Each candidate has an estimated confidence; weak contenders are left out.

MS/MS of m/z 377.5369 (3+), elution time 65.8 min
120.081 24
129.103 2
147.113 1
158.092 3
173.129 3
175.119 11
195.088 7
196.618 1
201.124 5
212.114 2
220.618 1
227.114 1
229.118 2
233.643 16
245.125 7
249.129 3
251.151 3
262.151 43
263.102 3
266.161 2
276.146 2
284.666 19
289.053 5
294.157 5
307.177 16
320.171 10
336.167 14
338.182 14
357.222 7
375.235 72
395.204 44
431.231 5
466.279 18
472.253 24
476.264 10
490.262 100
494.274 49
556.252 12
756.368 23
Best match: SLHGVFDLSR (firm, 99%)
Calculated mass: 1129.5880 Da; Precursor mass error: +0.8 ppm; Intensity explained: 83%; Cleavages seen: 8 of 9; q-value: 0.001; Protein match: Tenascin-X (TNXB, P22105); Protein positions: 144-153; Organism: Homo sapiens; Measured neutral mass: 1129.589 Da; Residues the ladder does not order: S1-L2
Interpreted peaks:
490.262: y4+
375.235: y3+
494.274: b5+
395.204: b4+
262.151: y2+
472.253: y4-H2O+
120.081: imm F
756.368: b7+
466.279: a5+
338.182: b3+
175.119: y1+
476.264: b5-H2O+
320.171: b3-H2O+
195.088: internal-HG
357.222: y3-H2O+
245.125: y2-NH3+
294.157: internal-HGV
201.124: b2+
158.092: y1-NH3+
263.102: internal-FD
173.129: a2+
251.151: internal-LH
229.118: internal-DL

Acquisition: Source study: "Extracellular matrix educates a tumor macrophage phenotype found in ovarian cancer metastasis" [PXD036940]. Taxonomy: Homo sapiens. The sample: clinical group: ovarian cancer metastasis; extract: ECM enrichment, urea solubilization, trypsin digest. Cleavage enzyme: trypsin. Note that the instrument was Q Exactive.